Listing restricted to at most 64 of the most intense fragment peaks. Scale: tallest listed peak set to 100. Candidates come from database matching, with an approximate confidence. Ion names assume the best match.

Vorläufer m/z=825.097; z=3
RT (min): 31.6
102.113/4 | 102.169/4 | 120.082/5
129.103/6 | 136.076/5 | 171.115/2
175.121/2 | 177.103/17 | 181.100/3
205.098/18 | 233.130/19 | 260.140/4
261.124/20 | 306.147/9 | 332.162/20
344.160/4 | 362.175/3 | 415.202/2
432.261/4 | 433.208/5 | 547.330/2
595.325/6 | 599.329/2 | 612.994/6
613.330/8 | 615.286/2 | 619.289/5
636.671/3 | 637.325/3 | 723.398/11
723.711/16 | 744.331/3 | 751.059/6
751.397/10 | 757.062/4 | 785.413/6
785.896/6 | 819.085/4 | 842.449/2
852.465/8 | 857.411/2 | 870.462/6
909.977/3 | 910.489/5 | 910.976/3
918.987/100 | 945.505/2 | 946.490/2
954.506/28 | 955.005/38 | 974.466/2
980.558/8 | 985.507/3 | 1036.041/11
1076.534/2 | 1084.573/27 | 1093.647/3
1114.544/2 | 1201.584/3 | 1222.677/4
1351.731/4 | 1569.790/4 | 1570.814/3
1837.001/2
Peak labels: {"y1 +R": 175.121, "y4 +GLS": 432.261, "y5 +Y": 595.325, "y7 +EK": 852.465, "y8 +K": 980.558, "y9 +I": 1093.647, "y9++": 547.330, "y10 +E": 1222.677, "y11 +E": 1351.731, "y13 +SM": 1569.790, "y13++": 785.413, "y15++ +GL": 870.462, "y16++ +P": 918.987, "y17++ +A": 954.506, "y18++ +Y": 1036.041, "y19++ +P": 1084.573, "y20+++ +T": 757.062, "b2 +GF": 205.098, "b3 +T": 306.147, "y16-H2O++": 909.977, "y17-H2O++": 945.505, "b6-H2O": 619.289, "a2": 177.103, "precursor-H2O+++": 819.085, "internal GL": 171.115, "internal PY-CO": 233.130, "internal PY": 261.124, "internal PYA": 332.162, "internal TPY": 362.175, "internal PYAPGL": 599.329, "internal PGLSME": 615.286, "imm. F": 120.082, "imm. Y": 136.076, "y17++ isotope": 955.005}
Best candidate: GFTPYAPGLSMEEIKEKYGLSR
Chance of being right: 0.90
Could also be: -
Mods: none
Intensity explained: 75%
Backbone bonds with an ion: 15 of 21
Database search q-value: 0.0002
Protein: Histidinol-phosphate aminotransferase (hisC, A0A4P6HH18)
Residues: 13-34
Measured neutral mass: 2472.269 Da
Stretches of unproven order: G1-F2, G8-L9, S10-M11, E16-K17, G19-S21

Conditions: The sample: material: cells; genotype: wild type; treatment: electron donor: ethanol; dose: 20 mM; medium: sulfate basal medium with cobalt and vitamin B12; time: mid-exponential phase. The peptides come from proteins digested with trypsin. The fragmentation method was HCD, and the measurements were made on Orbitrap Exploris 480.